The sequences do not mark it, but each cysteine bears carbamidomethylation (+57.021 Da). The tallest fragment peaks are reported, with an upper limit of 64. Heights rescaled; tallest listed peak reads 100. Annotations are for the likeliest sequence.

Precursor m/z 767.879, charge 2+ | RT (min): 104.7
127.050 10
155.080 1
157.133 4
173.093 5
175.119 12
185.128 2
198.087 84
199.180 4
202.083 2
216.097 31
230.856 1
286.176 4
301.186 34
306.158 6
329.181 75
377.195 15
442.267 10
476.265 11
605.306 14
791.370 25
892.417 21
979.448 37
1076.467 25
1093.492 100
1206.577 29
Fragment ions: 157.133 -> internal AL-CO, 175.119 -> y1, 185.128 -> internal AL, 198.087 -> b2-H2O, 202.083 -> internal NS, 216.097 -> b2, 301.186 -> a3, 306.158 -> y2, 329.181 -> b3, 377.195 -> y3, 442.267 -> b4, 476.265 -> y4, 605.306 -> y5, 791.370 -> y7, 892.417 -> y8, 979.448 -> y9, 1076.467 -> y10-NH3, 1093.492 -> y10, 1206.577 -> y11
Putative peptide: (carb)-TALINSTGEEVAMR - 90%
Molecular formula: C62H107N19O24S; Calculated mass: 1533.7457 Da; Cleavages seen: 11 of 13; Precursor neutral mass: 1533.743 Da; Order taken from the database: T1-A2, G8-E9

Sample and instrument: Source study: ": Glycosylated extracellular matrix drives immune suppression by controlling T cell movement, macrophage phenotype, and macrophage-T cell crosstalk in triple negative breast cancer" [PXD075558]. Material from Homo sapiens was analysed. Proteolysis was carried out with trypsin. Tandem mass spectra were obtained on Q Exactive.